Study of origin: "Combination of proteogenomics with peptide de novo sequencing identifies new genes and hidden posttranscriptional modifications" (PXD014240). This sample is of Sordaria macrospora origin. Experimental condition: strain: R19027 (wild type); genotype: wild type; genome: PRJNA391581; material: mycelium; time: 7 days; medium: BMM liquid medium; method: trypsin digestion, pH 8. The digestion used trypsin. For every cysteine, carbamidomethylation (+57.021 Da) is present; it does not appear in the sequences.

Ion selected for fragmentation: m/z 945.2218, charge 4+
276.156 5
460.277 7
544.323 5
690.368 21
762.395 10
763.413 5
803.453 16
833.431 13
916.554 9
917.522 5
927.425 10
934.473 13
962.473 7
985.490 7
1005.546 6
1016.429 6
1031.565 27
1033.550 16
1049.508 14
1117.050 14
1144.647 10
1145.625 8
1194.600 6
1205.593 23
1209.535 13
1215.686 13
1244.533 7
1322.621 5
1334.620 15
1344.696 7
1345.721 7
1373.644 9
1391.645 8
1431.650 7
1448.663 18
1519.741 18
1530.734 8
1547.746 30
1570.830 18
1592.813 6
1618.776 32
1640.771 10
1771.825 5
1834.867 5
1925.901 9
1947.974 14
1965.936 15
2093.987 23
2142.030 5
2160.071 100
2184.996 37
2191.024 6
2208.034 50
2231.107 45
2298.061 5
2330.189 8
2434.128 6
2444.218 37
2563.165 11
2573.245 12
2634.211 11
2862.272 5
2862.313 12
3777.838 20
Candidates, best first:
- KKYGQSAGNVGDEGGVAPDIQNPEEALDLITEAIEK + a sodium ion in place of a proton (+21.982 Da) (site open) (prob. 90%)
Protein match: Enolase (SMACR_00379, A0A8S8ZQ61)
Protein positions: 199-234
Peaks accounted for:
y2: 276.156
y4: 460.277
y6: 690.368
b7: 763.413
y7: 803.453
b9: 934.473
a10: 1005.546
y9: 1031.565
b10: 1033.550
y10: 1144.647
b12: 1205.593
y11: 1215.686
b14-H2O: 1373.644
b14: 1391.645
b28^2: 1431.650
b15: 1448.663
b16-NH3: 1530.734
b16: 1547.746
y14: 1570.830
b17: 1618.776
b20: 1965.936
b21: 2093.987
y19: 2160.071
b22-NH3: 2191.024
b22: 2208.034
y20: 2231.107
y21: 2330.189
b24: 2434.128
y23: 2444.218
b25: 2563.165
y24: 2573.245
b26: 2634.211
b28: 2862.313
prec: 3777.838